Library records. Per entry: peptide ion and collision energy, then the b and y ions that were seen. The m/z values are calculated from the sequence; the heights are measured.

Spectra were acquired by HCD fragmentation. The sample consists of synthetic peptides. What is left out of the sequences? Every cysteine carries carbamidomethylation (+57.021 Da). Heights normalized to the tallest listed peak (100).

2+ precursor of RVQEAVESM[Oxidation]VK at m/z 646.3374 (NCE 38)
147.113 77 y1
246.181 44 y2
256.177 4 b2
292.661 18 b5++
342.195 12 b6++
384.235 6 b3
393.217 5 y3
406.717 13 b7++
450.233 7 b8++
480.249 10 y4
513.278 29 b4
568.287 2 y10++
584.315 71 b5
609.291 4 y5
683.383 83 b6
779.397 2 y7
812.426 100 b7
899.458 70 b8
1046.494 24 b9
1145.562 4 b10

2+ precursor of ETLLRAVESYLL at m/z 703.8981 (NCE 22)
132.102 9 y1
231.098 2 b2
245.186 67 y2
344.182 1 b3
408.249 5 y3
456.761 3 b8++
495.281 6 y4
500.277 14 b9++
581.809 45 b10++
613.367 4 b5
638.351 48 b11++
639.377 1 y11++
684.404 3 b6
783.472 20 b7
912.515 19 b8
950.531 3 y8
999.547 27 b9
1063.615 2 y9
1162.610 100 b10
1176.699 2 y10
1275.694 12 b11

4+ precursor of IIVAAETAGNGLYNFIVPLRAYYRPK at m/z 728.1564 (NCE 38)
147.113 14 y1
227.175 100 b2
244.166 22 y2
326.244 28 b3
397.281 10 b4
468.318 8 b5
563.330 4 y4
582.338 46 y9++
597.361 9 b6
631.872 52 y10++
688.414 75 y11++
698.408 15 b7
726.393 4 y5
761.948 50 y12++
797.430 7 y6
818.970 89 y13++
900.501 97 y14++
957.043 13 y15++
985.554 23 y16++
997.531 20 b11
1042.576 14 y17++
1071.086 30 y18++
1106.605 14 y19++
1157.129 9 y20++

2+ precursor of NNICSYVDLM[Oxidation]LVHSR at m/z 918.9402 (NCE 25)
175.119 17 y1
229.093 69 b2
262.151 24 y2
342.177 79 b3
399.210 97 y3
498.278 44 y4
502.208 14 b4
611.362 23 y5
748.355 24 y12++
758.398 17 y6
804.897 76 y13++
871.482 48 y7
966.399 100 b8
986.509 79 y8
1085.577 73 y9
1335.673 46 y11
1495.703 100 y12

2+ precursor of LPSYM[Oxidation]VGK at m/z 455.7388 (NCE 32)
147.113 5 y1
204.134 9 y2
211.144 6 b2
298.176 1 b3
303.203 9 y3
307.154 1 y5++
350.670 1 y6++
399.197 100 y7++
450.238 7 y4
461.239 1 b4
608.275 1 b5
613.301 14 y5
700.333 46 y6
797.386 23 y7

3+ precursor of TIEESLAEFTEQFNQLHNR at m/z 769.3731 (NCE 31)
175.119 10 y1
215.139 76 b2
289.162 29 y2
344.182 17 b3
426.221 35 y3
539.305 21 y4
643.815 7 y10++
667.363 11 y5
717.350 28 y11++
781.406 26 y6
781.871 27 y12++
817.390 70 y13++
873.932 22 y14++
917.448 38 y15++
928.475 21 y7
981.969 30 y16++
1046.490 100 y17++
1056.533 24 y8
1185.576 17 y9
1286.624 26 y10
1433.692 18 y11

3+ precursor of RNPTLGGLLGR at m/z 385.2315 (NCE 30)
175.119 47 y1
232.140 34 y2
235.130 3 b4++
271.151 47 b2
345.224 60 y3
458.309 9 y4
469.252 49 b4
515.330 24 y5
572.352 100 y6
582.336 10 b5
639.357 5 b6
685.436 28 y7
696.379 23 b7